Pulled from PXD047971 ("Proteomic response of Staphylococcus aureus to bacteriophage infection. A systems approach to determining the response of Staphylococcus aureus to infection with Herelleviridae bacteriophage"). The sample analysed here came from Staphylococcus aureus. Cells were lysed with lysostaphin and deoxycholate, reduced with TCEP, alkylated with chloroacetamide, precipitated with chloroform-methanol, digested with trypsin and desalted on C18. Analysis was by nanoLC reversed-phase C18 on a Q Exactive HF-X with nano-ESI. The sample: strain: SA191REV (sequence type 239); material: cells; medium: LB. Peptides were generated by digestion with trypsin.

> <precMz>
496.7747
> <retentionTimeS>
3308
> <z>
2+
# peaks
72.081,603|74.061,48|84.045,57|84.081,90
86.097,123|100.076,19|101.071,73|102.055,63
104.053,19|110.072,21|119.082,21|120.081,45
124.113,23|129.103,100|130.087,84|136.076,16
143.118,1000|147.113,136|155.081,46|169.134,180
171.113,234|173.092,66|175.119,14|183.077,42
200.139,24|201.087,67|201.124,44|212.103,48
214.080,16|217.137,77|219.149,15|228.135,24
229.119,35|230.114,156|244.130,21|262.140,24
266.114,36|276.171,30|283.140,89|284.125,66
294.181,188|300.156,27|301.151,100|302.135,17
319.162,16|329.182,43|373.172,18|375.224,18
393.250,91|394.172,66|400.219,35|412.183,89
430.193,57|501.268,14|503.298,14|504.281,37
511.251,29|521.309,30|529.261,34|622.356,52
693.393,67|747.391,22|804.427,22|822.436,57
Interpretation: AVEATQVFK (prob. 0.99)
Mods: none
Chemical formula: C45H73N11O14
Precursor error: +1.0 ppm
Share of listed intensity explained: 81%
Bonds covered: 7 of 8
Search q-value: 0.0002
Assigned peaks:
72.081	imm. V
74.061	imm. T
84.045	imm. E-H2O
84.081	imm. K-NH3
101.071	imm. Q
102.055	imm. E
120.081	imm. F
129.103	y1-H2O
130.087	y1-NH3
143.118	a2
147.113	y1
155.081	int. AT-H2O
171.113	b2
173.092	int. AT
183.077	int. EA-H2O
200.139	int. QV-CO
201.087	int. EA
201.124	int. VE-CO
212.103	int. TQ-H2O
228.135	int. QV
229.119	int. VE
230.114	int. TQ
276.171	y2-H2O
283.140	int. ATQ-H2O
284.125	int. EAT-H2O
294.181	y2
300.156	b3
301.151	int. ATQ
302.135	int. EAT
329.182	int. TQV
393.250	y3
400.219	int. ATQV
430.193	int. EATQ
503.298	y4-H2O
504.281	y4-NH3
521.309	y4
622.356	y5
693.393	y6
804.427	y7-H2O
822.436	y7